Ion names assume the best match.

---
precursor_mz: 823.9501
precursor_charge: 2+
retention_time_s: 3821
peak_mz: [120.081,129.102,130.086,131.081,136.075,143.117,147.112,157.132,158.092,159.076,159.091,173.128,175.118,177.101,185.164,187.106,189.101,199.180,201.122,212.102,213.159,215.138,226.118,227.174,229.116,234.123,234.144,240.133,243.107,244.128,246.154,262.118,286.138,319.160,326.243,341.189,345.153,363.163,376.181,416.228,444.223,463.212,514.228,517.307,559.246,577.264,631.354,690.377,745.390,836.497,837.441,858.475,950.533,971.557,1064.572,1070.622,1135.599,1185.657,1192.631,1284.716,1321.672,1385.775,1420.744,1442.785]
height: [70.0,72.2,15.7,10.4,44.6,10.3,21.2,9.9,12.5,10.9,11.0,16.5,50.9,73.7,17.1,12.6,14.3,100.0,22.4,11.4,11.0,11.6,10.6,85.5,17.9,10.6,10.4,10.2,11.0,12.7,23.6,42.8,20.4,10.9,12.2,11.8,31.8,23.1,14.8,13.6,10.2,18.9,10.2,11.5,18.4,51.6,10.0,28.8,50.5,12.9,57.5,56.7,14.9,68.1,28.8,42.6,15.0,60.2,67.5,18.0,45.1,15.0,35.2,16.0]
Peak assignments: 120.081 is immonium F, 131.081 is internal GT-CO, 158.092 is y1-NH3, 159.076 is internal GT, 173.128 is internal TV-CO, 175.118 is y1, 177.101 is a1, 185.164 is internal VL-CO, 199.180 is internal LI-CO, 201.122 is internal TV, 213.159 is internal VL, 215.138 is internal IT, 227.174 is internal LI, 234.123 is a2, 243.107 is internal NAG, 262.118 is b2, 326.243 is internal VLI, 345.153 is b3-H2O, 363.163 is b3, 444.223 is b4-H2O, 517.307 is y5, 559.246 is b5-H2O, 577.264 is b5, 631.354 is y6, 745.390 is y7, 858.475 is y8, 971.557 is y9, 1070.622 is y10, 1185.657 is y11, 1284.716 is y12, 1385.775 is y13, 1442.785 is y14
Assignment: [Carbamidomethyl]-FGTVDVLINNAGITR
Assignment confidence: 0.85
Other candidates: -
Elemental formula: C72H119N21O23; Monoisotopic mass: 1645.8788 Da; Error: +4.2 ppm; Cleavages seen: 11 of 14; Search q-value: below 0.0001; Protein match: 3-oxoacyl-[acyl-carrier-protein] reductase (FABG, B7G1R8); Protein positions: 84-98; Organism: Phaeodactylum tricornutum; Residues whose order the peaks leave open: A11-T14

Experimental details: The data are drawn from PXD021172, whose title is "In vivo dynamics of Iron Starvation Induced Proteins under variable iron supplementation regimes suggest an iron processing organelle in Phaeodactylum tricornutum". The sample was prepared from Phaeodactylum tricornutum. The sample: material: cells. The peptides result from digestion with trypsin. The measurements were made on Q Exactive Plus.